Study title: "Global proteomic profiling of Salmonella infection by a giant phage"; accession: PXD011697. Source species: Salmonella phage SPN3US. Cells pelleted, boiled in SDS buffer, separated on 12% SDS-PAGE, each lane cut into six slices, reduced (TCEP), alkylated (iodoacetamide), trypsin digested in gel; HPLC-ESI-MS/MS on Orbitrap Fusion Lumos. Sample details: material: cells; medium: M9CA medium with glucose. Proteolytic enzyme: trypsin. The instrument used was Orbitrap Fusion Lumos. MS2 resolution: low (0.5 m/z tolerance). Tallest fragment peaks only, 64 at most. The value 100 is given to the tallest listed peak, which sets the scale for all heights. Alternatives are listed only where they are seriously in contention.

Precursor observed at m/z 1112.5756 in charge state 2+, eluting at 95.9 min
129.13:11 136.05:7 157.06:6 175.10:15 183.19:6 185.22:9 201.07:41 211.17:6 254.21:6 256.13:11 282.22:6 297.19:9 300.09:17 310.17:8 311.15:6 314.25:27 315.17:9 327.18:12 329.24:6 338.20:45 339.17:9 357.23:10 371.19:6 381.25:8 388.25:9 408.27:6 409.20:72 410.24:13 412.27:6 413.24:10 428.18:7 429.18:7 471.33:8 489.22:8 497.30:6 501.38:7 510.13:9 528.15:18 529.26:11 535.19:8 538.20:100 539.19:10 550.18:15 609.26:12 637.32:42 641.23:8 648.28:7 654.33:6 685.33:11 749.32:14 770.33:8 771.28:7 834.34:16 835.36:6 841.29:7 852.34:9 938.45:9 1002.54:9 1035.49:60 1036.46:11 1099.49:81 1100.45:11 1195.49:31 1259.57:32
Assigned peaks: 538.20 b5, 1099.49 y10, 409.20 b4, 338.20 b3, 637.32 b6, 1259.57 y11, 834.34 b8-H2O, 550.18 y10++, 175.10 y1, 749.32 y6, 410.24 b4 iso1, 609.26 a6, 1100.45 y10 iso1, 256.13 y2-H2O, 539.19 b5 iso1, 1002.54 y9, 852.34 b8, 388.25 y3, 310.17 a3, 381.25 a4, 535.19 y4, 648.28 y5, 157.06 y1-H2O, 371.19 y3-NH3
Sequence: [Gln->pyro-Glu]-QLLAEVQSIC[Carbamidomethyl]PPGVTIM[Oxidation]NVR, secure, 99%
Modified residues: cyclisation to pyroglutamate on the N-terminus, carbamidomethylation on C10 and oxidation on M17
Formula: C96H162N26O30S2
Precursor error: -1.1 ppm
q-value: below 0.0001
Stretches of unproven order: Q1-L3, Q7-S8, P12-V14, N18-V19